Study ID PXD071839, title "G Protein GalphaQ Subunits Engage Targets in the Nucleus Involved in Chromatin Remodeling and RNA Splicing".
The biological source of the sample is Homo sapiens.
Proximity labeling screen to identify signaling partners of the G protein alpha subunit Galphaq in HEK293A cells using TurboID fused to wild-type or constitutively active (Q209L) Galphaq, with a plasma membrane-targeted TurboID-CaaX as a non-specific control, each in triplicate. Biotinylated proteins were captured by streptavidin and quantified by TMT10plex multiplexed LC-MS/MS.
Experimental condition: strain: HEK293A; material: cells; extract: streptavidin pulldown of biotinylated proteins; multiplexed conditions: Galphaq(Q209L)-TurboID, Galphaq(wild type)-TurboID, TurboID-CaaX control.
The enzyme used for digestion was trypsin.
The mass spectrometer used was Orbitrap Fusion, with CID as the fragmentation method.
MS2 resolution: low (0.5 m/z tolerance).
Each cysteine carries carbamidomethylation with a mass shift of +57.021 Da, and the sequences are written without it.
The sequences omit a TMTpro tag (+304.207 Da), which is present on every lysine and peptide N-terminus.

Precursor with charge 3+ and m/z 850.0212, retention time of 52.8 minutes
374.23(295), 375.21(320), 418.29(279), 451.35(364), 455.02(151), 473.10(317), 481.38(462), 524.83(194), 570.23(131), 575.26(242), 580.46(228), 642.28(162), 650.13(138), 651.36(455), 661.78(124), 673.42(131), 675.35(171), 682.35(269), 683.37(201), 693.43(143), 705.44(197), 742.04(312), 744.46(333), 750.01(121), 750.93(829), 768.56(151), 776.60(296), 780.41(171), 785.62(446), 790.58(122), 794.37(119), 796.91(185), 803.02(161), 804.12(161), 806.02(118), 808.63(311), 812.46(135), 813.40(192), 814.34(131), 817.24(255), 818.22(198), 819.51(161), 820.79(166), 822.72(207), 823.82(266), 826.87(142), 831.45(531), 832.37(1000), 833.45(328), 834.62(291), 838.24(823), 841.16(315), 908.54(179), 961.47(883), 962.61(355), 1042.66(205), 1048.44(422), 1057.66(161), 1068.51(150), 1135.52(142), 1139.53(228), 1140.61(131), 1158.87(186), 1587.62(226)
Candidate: SCNNQCACNSSPCEQQSGR
How sure: 0.90
Modified residues: only the fixed ones | Monoisotopic mass: 2547.0280 Da | Matched intensity: 36% | Backbone bonds with an ion: 9 of 18 | Source protein: Scavenger receptor class F member 2 (SCARF2, Q96GP6) | Location: 210-228 | Measured neutral mass: 2547.042 Da | Residues the ladder does not order: S1-N4, C8-N9, P12-E14, Q15-S17, G18-R19
Interpreted peaks: 961.47 [y8], 750.93 [b10++], 481.38 [y8++], 785.62 [b11-H2O++], 1048.44 [y9], 962.61 [y8 isotope], 742.04 [b10-H2O++], 575.26 [y5], 1139.53 [b7], 1587.62 [b11], 1042.66 [b15-H2O++], 705.44 [y12++], 524.83 [y9++], 1158.87 [b17++], 908.54 [b5], 780.41 [b4], 820.79 [y14++], 1068.51 [b6], 1135.52 [y10], 1140.61 [b7 isotope], 794.37 [b11++]